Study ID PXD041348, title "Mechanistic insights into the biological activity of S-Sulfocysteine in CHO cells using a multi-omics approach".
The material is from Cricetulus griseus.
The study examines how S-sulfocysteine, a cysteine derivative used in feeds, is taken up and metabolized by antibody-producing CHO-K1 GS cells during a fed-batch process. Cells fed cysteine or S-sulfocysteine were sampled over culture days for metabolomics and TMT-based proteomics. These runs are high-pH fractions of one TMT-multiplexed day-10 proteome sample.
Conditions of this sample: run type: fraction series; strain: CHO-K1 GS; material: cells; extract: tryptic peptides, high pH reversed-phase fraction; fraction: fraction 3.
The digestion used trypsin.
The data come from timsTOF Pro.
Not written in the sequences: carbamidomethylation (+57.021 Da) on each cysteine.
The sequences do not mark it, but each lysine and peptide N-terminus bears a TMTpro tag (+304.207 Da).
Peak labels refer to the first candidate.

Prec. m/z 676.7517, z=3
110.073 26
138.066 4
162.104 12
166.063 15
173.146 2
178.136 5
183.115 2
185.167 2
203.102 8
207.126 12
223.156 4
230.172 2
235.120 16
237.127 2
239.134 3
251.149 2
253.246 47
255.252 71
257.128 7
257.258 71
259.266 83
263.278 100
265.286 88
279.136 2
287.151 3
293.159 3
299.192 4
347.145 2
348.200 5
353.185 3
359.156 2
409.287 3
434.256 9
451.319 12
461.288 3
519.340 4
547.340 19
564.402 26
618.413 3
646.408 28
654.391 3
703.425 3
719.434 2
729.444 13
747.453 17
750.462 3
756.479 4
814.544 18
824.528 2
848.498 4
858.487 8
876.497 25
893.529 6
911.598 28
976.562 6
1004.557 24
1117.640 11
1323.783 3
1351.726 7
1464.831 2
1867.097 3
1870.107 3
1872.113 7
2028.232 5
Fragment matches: Imm-H 110.073; int(LPH) 348.200; int(TEQ) 359.156; b1 434.256; y1 451.319; int(LPHL) 461.288; a2 519.340; b2 547.340; y2 564.402; a3 618.413; b3 646.408; b4-H2O 729.444; b4 747.453; y4 814.544; a5 848.498; b5-H2O 858.487; b5 876.497; y5 911.598; a6 976.562; b6 1004.557; b7 1117.640; b10 1464.831; precursor 2028.232
Possible sequences: {"ELVTEQLPHLLK": "99%"}
Precursor neutral mass: 2027.233 Da
Order not fixed by the main ion series: H9-L10